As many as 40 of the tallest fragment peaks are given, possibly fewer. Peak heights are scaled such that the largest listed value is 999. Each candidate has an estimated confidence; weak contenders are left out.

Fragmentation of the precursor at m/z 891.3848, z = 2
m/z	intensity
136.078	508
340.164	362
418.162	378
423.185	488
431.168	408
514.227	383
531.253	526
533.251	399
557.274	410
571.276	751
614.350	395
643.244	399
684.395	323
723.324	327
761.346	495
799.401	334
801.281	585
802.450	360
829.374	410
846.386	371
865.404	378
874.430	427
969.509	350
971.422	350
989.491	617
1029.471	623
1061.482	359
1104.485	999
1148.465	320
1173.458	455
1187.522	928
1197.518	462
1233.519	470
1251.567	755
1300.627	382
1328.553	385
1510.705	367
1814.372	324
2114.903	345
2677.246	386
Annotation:
b4: 418.162
b5-NH3: 514.227
b5: 531.253
y7: 761.346
y8: 874.430
y10: 1104.485
y11-CH4SO: 1187.522
y11-H2O: 1233.519
y12-CH4SO: 1300.627
Best match: STDNLM[Oxidation]DDIERAVDDG
Certainty: very likely
Theoretical neutral mass: 1780.7421 Da
Error: +7.2 ppm
Bond coverage: 5 of 15
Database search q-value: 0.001
From protein: T-complex protein 1 subunit theta (CCT8, P50990)
Order taken from the database: S1-N4, E10-G16

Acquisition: The sample derives from Homo sapiens. Sample details: run type: fraction series; strain: IHW09013; material: HLA-homozygous B lymphoblastoid cells; medium: RPMI with 15% fetal bovine serum and sodium pyruvate; extract: HLA-DQ-bound peptides (SPVL3 antibody affinity eluate); fraction: RP-HPLC fraction 26. The workflow contained no protease digestion step. The measurements were made on TripleTOF 5600.